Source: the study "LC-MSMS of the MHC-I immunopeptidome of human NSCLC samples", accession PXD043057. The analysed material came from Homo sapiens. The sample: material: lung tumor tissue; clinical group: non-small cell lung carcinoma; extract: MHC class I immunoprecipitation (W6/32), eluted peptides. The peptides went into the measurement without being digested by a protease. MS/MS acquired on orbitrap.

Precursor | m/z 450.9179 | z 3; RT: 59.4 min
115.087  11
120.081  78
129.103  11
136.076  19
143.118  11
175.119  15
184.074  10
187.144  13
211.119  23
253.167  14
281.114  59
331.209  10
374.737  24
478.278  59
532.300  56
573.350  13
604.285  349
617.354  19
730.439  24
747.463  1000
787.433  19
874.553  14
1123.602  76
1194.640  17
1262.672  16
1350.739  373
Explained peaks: y1+ = 175.119; y3+ = 331.209; y4+ = 478.278; y6+ = 747.463; y9+ = 1123.602; b5+ = 604.285; y5-NH3+ = 617.354; y6-NH3+ = 730.439; y10-NH3+ = 1262.672; b2-NH3+ = 211.119; precursor+ = 1350.739; imm(F) = 120.081
Peptide: ARFNDLRFVGR (confidence 0.99)
Matched intensity: 88% | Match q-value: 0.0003 | Order not fixed by the main ion series: A1-R2, F3-D5, L6-R7, V9-G10